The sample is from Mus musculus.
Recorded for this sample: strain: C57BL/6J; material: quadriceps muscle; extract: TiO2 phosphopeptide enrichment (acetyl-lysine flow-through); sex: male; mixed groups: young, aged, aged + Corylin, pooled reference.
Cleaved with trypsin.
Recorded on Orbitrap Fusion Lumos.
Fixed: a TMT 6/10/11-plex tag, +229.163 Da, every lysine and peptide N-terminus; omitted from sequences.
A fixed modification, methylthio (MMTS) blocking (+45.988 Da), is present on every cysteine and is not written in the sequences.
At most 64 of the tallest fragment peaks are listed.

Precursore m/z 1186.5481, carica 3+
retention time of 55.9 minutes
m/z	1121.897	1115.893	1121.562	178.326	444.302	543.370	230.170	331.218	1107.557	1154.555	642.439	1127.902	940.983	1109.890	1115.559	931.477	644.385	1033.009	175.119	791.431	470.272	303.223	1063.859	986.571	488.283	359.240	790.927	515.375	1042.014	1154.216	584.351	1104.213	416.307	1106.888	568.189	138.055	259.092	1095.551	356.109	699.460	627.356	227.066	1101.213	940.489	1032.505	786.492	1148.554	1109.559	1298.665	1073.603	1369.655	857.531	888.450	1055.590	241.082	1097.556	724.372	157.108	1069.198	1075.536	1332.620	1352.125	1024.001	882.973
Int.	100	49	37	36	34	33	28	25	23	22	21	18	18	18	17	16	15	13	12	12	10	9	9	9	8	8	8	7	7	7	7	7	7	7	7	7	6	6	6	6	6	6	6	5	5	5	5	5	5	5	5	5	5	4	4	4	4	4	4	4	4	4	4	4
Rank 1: TLVVGSAESYTSRPS(+79.97)DSDVS(+79.97)LEEDREALR, probability 60%; TLVVGSAESYTSRPSDS(+79.97)DVS(+79.97)LEEDREALR, probability 20%; TLVVGSAESYTS(+79.97)RPSDSDVS(+79.97)LEEDREALR, probability 10%; TLVVGSAESYT(+79.97)SRPSDSDVS(+79.97)LEEDREALR, probability 5%
Localization is not certain.
Source protein: Voltage-dependent L-type calcium channel subunit beta-1 (Cacnb1, A2A542)
Position in protein: 7-35
Peak annotations, taking the likeliest candidate: 157.108 y_1-H2O; 175.119 y_1; 230.170 whole tag; 303.223 a_1; 331.218 b_1; 359.240 y_3; 416.307 a_2; 444.302 b_2; 470.272 y_4-H2O; 488.283 y_4; 515.375 a_3; 543.370 b_3; 627.356 y_5-NH3; 642.439 b_4; 644.385 y_5; 699.460 b_5; 786.492 b_6; 790.927 b_13(2+); 791.431 b_13(2+) M+1; 857.531 b_7; 888.450 y_7; 931.477 b_16-H3PO4(2+); 986.571 b_8; 1032.505 b_18-H3PO4(2+); 1055.590 b_9-H2O; 1073.603 b_9; 1298.665 y_11-H3PO4